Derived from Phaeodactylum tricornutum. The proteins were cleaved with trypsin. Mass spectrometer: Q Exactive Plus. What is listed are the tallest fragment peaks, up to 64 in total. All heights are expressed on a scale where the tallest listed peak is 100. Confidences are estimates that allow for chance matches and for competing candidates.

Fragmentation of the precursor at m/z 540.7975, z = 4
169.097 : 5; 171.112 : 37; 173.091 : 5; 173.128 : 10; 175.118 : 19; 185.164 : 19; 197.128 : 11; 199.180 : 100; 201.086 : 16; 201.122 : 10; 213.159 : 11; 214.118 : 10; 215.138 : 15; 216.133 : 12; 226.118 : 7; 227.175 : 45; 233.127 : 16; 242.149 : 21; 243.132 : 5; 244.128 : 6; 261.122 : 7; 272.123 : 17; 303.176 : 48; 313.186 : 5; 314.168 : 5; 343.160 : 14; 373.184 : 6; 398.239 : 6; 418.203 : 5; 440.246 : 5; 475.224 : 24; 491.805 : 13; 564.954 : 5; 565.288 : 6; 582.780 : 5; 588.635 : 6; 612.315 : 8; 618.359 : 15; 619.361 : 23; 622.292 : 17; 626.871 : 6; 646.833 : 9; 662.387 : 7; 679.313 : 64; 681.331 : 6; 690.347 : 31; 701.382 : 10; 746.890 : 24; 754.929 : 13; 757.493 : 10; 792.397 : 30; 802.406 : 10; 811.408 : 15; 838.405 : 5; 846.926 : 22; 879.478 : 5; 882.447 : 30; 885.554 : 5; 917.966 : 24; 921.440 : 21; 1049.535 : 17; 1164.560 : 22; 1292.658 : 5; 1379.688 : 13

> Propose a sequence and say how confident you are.
1. LLVAAAEISKDKELGFGDGAR [0.99]

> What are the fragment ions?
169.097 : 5 ?; 171.112 : 37 VA internal; 173.091 : 5 AE-CO internal; 173.128 : 10 IS-CO internal; 175.118 : 19 y1+; 185.164 : 19 LV-CO internal; 197.128 : 11 ?; 199.180 : 100 a2+; 201.086 : 16 AE internal; 201.122 : 10 IS internal; 213.159 : 11 LV internal; 214.118 : 10 AAA internal; 215.138 : 15 EI-CO internal; 216.133 : 12 SK internal; 226.118 : 7 ?; 227.175 : 45 b2+; 233.127 : 16 ?; 242.149 : 21 VAA internal; 243.132 : 5 EI internal; 244.128 : 6 KD internal; 261.122 : 7 ?; 272.123 : 17 AAE internal; 303.176 : 48 y3+; 313.186 : 5 VAAA internal; 314.168 : 5 AEI internal; 343.160 : 14 AAAE internal; 373.184 : 6 ?; 398.239 : 6 ?; 418.203 : 5 y4+; 440.246 : 5 ?; 475.224 : 24 y5+; 491.805 : 13 ?; 564.954 : 5 y16+++; 565.288 : 6 y16+++ isotope; 582.780 : 5 y11++; 588.635 : 6 y17+++; 612.315 : 8 y18+++; 618.359 : 15 ?; 619.361 : 23 ?; 622.292 : 17 y6+; 626.871 : 6 ?; 646.833 : 9 y12++; 662.387 : 7 ?; 679.313 : 64 y7+; 681.331 : 6 ?; 690.347 : 31 y13++; 701.382 : 10 ?; 746.890 : 24 y14++; 754.929 : 13 ?; 757.493 : 10 ?; 792.397 : 30 y8+; 802.406 : 10 y15-H2O++; 811.408 : 15 y15++; 838.405 : 5 ?; 846.926 : 22 y16++; 879.478 : 5 ?; 882.447 : 30 y17++; 885.554 : 5 ?; 917.966 : 24 y18++; 921.440 : 21 y9+; 1049.535 : 17 y10+; 1164.560 : 22 y11+; 1292.658 : 5 y12+; 1379.688 : 13 y13+

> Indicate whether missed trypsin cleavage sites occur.
Number missed: 2, directly after K10 and K12.

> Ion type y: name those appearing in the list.
y1, y3, y4, y5, y6, y7, y8, y9, y10, y11, y12, y13, y14, y15, y16, y17 and y18.